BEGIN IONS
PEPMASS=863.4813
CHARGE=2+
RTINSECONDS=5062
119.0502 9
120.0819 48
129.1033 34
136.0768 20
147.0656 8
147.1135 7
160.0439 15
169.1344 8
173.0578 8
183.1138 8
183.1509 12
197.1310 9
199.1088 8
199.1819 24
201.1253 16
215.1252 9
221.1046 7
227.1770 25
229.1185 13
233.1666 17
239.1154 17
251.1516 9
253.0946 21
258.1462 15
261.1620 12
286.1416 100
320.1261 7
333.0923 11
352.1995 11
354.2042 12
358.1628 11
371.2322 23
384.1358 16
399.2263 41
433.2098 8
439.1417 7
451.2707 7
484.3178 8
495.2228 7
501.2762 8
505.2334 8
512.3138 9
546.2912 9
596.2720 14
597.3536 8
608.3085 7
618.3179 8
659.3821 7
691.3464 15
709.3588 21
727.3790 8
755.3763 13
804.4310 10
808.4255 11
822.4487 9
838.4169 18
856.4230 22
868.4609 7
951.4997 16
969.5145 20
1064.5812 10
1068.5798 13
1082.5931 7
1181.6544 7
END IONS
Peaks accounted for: b2 +GD = 173.0578 | b3 +I = 286.1416 | b4 +I = 399.2263 | b5 +L = 512.3138 | b6 +F = 659.3821 | a3 = 258.1462 | a4 = 371.2322 | a5 = 484.3178 | int LHT = 352.1995 | int IDE = 358.1628 | int HTLV = 451.2707 | int DELH = 495.2228 | int FIDE = 505.2334 | immonium F = 120.0819
Candidates, best first: {"GDIILFIDELHTLVGA": "30%"}
Neutral mass: 1724.948 Da

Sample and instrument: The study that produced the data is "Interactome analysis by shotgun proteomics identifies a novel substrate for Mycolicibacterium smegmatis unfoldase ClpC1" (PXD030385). Sampled organism(s): Mycolicibacterium smegmatis MC2 155. Sample details: strain: MC2155; treatment: anti-FLAG co-immunoprecipitation. Proteins were proteolysed with trypsin. Instrument used: Q Exactive.